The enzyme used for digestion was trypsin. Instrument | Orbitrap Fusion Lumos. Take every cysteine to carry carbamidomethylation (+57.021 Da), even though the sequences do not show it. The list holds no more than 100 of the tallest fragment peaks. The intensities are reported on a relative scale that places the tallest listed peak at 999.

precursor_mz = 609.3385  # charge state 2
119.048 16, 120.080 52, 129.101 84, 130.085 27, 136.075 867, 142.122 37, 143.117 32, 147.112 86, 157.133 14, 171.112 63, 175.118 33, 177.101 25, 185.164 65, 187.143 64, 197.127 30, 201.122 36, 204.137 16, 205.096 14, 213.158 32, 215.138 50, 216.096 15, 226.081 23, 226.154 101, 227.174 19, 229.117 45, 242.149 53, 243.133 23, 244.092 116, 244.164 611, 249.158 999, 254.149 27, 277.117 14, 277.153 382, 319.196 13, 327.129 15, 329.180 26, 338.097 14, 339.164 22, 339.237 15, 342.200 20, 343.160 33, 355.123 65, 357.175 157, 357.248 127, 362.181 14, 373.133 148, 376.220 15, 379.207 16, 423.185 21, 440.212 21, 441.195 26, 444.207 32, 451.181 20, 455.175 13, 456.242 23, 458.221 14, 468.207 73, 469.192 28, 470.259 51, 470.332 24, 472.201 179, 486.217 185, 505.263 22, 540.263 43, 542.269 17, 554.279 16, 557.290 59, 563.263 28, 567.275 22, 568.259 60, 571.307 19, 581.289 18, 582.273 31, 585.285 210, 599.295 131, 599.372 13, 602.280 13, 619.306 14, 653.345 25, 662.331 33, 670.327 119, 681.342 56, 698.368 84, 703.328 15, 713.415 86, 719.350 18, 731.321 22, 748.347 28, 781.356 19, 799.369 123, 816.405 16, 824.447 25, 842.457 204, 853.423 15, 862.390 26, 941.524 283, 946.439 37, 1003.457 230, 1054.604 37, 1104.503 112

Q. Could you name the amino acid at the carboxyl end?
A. Lysine (K).

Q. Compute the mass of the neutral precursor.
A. Result 1216.662 Da; calc: (m/z − 1.00728) × 2.

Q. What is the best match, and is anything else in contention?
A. YLVENEIIPK (prob. 0.99)

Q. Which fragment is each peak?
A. a2 249.16; immonium Y 136.08; y2 244.16; b2 277.15; y8 941.52; y7 842.46; ENEI internal 486.22; VENE internal 472.20; NEI internal 357.18; ENE internal 373.13; y3 357.25; EN internal 244.09; y2-H2O 226.15; y1 147.11; y6 713.42; y1-H2O 129.10; LV-CO internal 185.16; ENE-H2O internal 355.12; NEII internal 470.26; VE internal 229.12; y9 1054.60; VE-CO internal 201.12; VEN internal 343.16; LV internal 213.16; b6 748.35; y1-NH3 130.09; y7-H2O 824.45; y4 470.33; EN-H2O internal 226.08; EI internal 243.13; LVEN internal 456.24; NEI-H2O internal 339.16; b4 505.26; b6-NH3 731.32; LVE internal 342.20; II internal 227.17; b3 376.22; EN-CO internal 216.10; y3-H2O 339.24; b5 619.31; b5-NH3 602.28; y5 599.37
Probable co-eluting peptide: ITGFEAGYGFR (2+), giving y1 175.12; b2 215.14; y3 379.21; y4 542.27; y6 670.33; y7 799.37; y8 946.44; y9 1003.46; y10 1104.50